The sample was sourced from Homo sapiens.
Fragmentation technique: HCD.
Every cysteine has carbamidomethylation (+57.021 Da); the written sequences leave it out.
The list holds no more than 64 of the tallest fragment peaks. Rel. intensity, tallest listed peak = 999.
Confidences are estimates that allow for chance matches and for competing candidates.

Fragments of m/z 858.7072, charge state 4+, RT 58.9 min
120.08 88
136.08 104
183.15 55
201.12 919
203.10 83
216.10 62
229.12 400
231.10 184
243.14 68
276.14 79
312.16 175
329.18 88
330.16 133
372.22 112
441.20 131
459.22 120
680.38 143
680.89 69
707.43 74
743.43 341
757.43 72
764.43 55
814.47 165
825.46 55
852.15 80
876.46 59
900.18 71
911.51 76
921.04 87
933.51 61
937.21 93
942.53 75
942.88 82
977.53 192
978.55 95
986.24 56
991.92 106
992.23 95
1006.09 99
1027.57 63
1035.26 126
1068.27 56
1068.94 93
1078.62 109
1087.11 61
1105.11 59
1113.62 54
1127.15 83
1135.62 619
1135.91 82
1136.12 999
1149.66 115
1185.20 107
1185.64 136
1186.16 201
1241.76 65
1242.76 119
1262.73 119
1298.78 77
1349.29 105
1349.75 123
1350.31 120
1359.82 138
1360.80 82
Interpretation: DLTEFQTNLVPYPRIHFPLATYAPVISAEK picked at isotope +1 [likely] or DLTEFQTN(+0.98)LVPYPRIHFPLATYAPVISAEK [long shot]
Interpreted peaks (top candidate):
120.08 88 immonium F
136.08 104 immonium Y
183.15 55 n/a
201.12 919 a2
203.10 83 internal-TE-CO
216.10 62 internal-TN
229.12 400 b2
231.10 184 internal-TE
243.14 68 n/a
276.14 79 internal-FQ
312.16 175 b3-H2O
329.18 88 y3-H2O
330.16 133 b3
372.22 112 y7++
441.20 131 b4-H2O
459.22 120 b4
680.38 143 y13++
680.89 69 n/a
707.43 74 n/a
743.43 341 y7
757.43 72 n/a
764.43 55 n/a
814.47 165 y8
825.46 55 n/a
852.15 80 n/a
876.46 59 n/a
900.18 71 n/a
911.51 76 n/a
921.04 87 n/a
933.51 61 n/a
937.21 93 n/a
942.53 75 y25+++
942.88 82 n/a
977.53 192 y9
978.55 95 n/a
986.24 56 n/a
991.92 106 n/a
992.23 95 n/a
1006.09 99 n/a
1027.57 63 n/a
1035.26 126 n/a
1068.27 56 n/a
1068.94 93 n/a
1078.62 109 n/a
1087.11 61 y19++
1105.11 59 n/a
1113.62 54 n/a
1127.15 83 n/a
1135.62 619 y20++
1135.91 82 n/a
1136.12 999 y20++ isotope
1149.66 115 n/a
1185.20 107 n/a
1185.64 136 n/a
1186.16 201 n/a
1241.76 65 n/a
1242.76 119 n/a
1262.73 119 n/a
1298.78 77 n/a
1349.29 105 n/a
1349.75 123 n/a
1350.31 120 n/a
1359.82 138 n/a
1360.80 82 n/a